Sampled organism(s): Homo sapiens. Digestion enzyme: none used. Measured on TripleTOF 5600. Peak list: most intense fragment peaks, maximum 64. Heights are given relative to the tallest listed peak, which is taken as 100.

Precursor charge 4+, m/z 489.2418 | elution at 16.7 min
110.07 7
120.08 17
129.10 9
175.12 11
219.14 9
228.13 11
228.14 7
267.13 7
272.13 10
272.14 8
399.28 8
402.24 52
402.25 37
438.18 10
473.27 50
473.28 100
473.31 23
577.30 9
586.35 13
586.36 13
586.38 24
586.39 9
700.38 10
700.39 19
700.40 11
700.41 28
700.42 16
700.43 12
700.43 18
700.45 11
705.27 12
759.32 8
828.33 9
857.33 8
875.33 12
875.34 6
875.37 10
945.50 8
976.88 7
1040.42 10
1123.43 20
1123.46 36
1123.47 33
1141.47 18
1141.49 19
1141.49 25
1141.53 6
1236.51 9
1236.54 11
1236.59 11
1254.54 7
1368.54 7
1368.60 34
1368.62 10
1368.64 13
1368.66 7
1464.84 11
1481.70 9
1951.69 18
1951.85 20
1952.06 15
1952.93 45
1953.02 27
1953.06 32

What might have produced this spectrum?
M[Oxidation]PHHDASTFTINIALNR (confidence 0.95)

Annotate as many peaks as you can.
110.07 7 imm. H
120.08 17 imm. F
129.10 9 ?
175.12 11 y1
219.14 9 ?
228.13 11 ?
228.14 7 ?
267.13 7 ?
272.13 10 y2-NH3
272.14 8 ?
399.28 8 ?
402.24 52 y3
402.25 37 ?
438.18 10 b8-H2O++
473.27 50 ?
473.28 100 y4
473.31 23 ?
577.30 9 ?
586.35 13 ?
586.36 13 y5
586.38 24 ?
586.39 9 ?
700.38 10 ?
700.39 19 ?
700.40 11 ?
700.41 28 y6
700.42 16 ?
700.43 12 ?
700.43 18 ?
700.45 11 ?
705.27 12 b6
759.32 8 ?
828.33 9 ?
857.33 8 ?
875.33 12 ?
875.34 6 b8-H2O
875.37 10 ?
945.50 8 ?
976.88 7 ?
1040.42 10 b9
1123.43 20 ?
1123.46 36 ?
1123.47 33 b10-H2O
1141.47 18 b10
1141.49 19 ?
1141.49 25 ?
1141.53 6 ?
1236.51 9 ?
1236.54 11 b11-H2O
1236.59 11 ?
1254.54 7 b11
1368.54 7 ?
1368.60 34 b12
1368.62 10 ?
1368.64 13 ?
1368.66 7 ?
1464.84 11 ?
1481.70 9 b13
1951.69 18 ?
1951.85 20 ?
1952.06 15 ?
1952.93 45 ?
1953.02 27 ?
1953.06 32 ?

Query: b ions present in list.
b6, b9, b10, b11, b12 and b13.

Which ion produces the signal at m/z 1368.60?
m/z 1368.60 represents b12, namely the first 12 residues (MPHHDASTFTIN), charge 1+.